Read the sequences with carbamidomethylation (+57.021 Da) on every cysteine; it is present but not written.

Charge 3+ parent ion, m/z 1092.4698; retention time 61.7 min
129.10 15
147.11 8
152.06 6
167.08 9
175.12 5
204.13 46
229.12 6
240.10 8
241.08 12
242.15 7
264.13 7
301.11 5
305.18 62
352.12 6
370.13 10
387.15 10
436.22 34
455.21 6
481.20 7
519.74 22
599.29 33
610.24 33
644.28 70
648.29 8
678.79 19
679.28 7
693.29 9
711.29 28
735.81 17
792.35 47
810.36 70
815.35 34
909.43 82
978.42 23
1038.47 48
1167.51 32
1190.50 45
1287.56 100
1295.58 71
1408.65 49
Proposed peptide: DIDHETVVEEQIIGENS[Phospho]PPDYSEYMTGK 0.99
Formula: C137H208N33O56PS | Monoisotopic mass: 3274.3901 Da | Precursor mass error: -0.8 ppm | Matched intensity: 94% | Bonds covered: 19 of 27 | Source protein: Transcriptional repressor protein YY1 (YY1, P25490) | Taxon: Homo sapiens
Peak annotations: 1287.56 -> y11, 909.43 -> b8, 1295.58 -> b11, 810.36 -> b7, 644.28 -> y11++, 305.18 -> y3, 1408.65 -> b12, 1038.47 -> b9, 792.35 -> b7-H2O, 204.13 -> y2, 1190.50 -> y10, 436.22 -> y4, 815.35 -> y7, 599.29 -> y5, 610.24 -> b5, 1167.51 -> b10, 711.29 -> b6, 978.42 -> y8, 519.74 -> b9++, 678.79 -> y12-H3PO4++, 735.81 -> y13-H3PO4++, 129.10 -> y1-H2O, 387.15 -> internal-EEQ, 693.29 -> b6-H2O, 648.29 -> b11++, 147.11 -> y1, 481.20 -> b4, 242.15 -> internal-QI, 455.21 -> b8++, 229.12 -> b2, 301.11 -> internal-GEN

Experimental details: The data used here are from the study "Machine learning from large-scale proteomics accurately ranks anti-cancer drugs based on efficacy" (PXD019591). Taxonomy: Homo sapiens. Sample details: material: cancer cell line. Proteins were cut into peptides with trypsin. Run on Q Exactive Plus.